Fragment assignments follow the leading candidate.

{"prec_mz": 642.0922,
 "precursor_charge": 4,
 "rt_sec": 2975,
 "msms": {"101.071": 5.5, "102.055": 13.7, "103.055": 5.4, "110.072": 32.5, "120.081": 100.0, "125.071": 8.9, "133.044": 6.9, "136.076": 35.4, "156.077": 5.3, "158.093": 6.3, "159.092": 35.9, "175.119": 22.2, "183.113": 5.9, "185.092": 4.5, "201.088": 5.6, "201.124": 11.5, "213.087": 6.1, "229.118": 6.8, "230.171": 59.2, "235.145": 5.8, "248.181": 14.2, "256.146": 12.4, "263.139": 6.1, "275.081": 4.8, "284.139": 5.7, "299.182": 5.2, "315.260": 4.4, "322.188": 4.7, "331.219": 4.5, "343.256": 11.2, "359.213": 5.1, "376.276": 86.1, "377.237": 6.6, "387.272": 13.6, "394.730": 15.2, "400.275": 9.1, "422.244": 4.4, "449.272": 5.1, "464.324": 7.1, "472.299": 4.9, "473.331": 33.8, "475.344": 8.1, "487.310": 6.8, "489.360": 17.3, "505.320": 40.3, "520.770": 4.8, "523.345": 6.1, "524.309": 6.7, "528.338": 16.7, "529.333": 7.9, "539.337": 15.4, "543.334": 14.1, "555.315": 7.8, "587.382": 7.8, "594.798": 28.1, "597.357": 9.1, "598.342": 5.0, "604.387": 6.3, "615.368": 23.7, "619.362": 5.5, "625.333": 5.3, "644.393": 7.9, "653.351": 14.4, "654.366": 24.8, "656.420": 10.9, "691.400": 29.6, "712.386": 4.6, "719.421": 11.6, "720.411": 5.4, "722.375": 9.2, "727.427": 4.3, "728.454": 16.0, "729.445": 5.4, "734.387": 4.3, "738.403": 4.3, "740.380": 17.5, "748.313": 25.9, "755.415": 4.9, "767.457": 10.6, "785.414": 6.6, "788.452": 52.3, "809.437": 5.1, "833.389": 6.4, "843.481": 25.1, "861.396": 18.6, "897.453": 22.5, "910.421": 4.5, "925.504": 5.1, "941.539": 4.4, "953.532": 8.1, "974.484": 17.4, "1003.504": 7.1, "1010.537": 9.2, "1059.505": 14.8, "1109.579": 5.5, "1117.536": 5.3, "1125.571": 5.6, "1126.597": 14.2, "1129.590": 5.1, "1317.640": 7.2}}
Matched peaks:
376.276: y1+
505.320: y2+
691.400: y3+
788.452: y4+
394.730: y4++
343.256: b1+
400.275: b2+
528.338: b3+
615.368: b4+
728.454: b5+
843.481: b6+
1003.504: b7+
1317.640: b10+
487.310: y2-H2O+
597.357: b4-H2O+
598.342: b4-NH3+
315.260: a1+
101.071: immonium Q
102.055: immonium E
133.044: immonium C(cam)
136.076: immonium Y
159.092: immonium W
230.171: cleaved tag
ID: (tmt)-LGQSLDC(cam)NAEVYVVPWEK(tmt)
Estimated probability: 0.99
Lower-ranked matches: nothing close
Modified residues: a TMT 6/10/11-plex tag on the N-terminus, carbamidomethylation on C7 and a TMT 6/10/11-plex tag on K18; Molecular formula: C110[13C]8H183N25[15N]2O34S; Monoisotopic mass: 2564.3351 Da; Intensity explained: 39%

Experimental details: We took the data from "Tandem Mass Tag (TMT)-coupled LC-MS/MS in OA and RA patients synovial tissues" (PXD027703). Source species: Homo sapiens. The sample: run type: fraction series; material: synovial tissue; mixed groups: rheumatoid arthritis pools and osteoarthritis pools; extract: high pH reversed-phase peptide fraction. Digestion protease: trypsin. Setup: Q Exactive, HCD.